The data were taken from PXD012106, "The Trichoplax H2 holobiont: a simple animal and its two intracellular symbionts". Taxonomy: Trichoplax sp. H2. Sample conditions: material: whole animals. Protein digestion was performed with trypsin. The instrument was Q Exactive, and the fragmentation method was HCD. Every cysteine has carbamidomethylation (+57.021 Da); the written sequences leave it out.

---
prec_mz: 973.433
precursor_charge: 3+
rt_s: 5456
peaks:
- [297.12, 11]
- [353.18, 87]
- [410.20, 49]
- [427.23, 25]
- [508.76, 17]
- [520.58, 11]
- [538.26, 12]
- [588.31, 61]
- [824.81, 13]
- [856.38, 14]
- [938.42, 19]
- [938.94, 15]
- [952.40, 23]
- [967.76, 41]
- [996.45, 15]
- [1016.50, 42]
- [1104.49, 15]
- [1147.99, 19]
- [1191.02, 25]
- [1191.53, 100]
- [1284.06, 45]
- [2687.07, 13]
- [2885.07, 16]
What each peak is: 353.18 b3, 410.20 b4, 427.23 int(LQGQ), 508.76 y10^2, 538.26 b5, 588.31 y6, 967.76 p-NH3^3, 1016.50 y10, 1191.02 y22^2
Sequence: (pyro)-QLQGQSSSEDSKDRDEEPTTEPASTGR
Assignment confidence: uncertain, 60%
Other candidates: n/a
Neutral mass: 2917.277 Da